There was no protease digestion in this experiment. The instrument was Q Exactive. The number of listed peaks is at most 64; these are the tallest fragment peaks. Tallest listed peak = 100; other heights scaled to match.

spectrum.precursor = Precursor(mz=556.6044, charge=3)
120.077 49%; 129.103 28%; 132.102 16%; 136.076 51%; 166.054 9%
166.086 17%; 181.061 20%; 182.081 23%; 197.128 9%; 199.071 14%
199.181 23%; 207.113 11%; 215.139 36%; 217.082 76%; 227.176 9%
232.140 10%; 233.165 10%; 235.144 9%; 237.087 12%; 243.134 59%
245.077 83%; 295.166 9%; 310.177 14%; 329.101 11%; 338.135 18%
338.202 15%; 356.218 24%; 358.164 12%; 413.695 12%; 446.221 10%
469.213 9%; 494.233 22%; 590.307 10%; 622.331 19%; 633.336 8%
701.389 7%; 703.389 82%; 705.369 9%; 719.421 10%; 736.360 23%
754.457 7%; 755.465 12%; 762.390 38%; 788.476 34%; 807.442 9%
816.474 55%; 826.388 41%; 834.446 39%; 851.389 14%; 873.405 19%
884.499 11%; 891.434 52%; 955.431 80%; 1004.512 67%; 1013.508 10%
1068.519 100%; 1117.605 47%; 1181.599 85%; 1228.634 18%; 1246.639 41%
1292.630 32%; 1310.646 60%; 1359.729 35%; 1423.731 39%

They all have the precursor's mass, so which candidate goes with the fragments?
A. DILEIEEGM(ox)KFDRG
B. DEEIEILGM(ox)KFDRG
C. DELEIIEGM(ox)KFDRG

C

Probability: 99%
Peak labels: 232.140 = y2; 494.233 = y4; 622.331 = y5; 826.388 = y7; 413.695 = y7^2; 955.431 = y8; 1068.519 = y9; 1181.599 = y10; 1310.646 = y11; 1423.731 = y12; 245.077 = b2; 358.164 = b3; 705.369 = y6-CH4SO; 762.390 = y7-CH4SO; 891.434 = y8-CH4SO; 469.213 = y8-H2O^2; 1004.512 = y9-CH4SO; 1117.605 = y10-CH4SO; 1246.639 = y11-CH4SO; 1292.630 = y11-H2O; 1359.729 = y12-CH4SO; 217.082 = a2; 356.218 = internal-LEI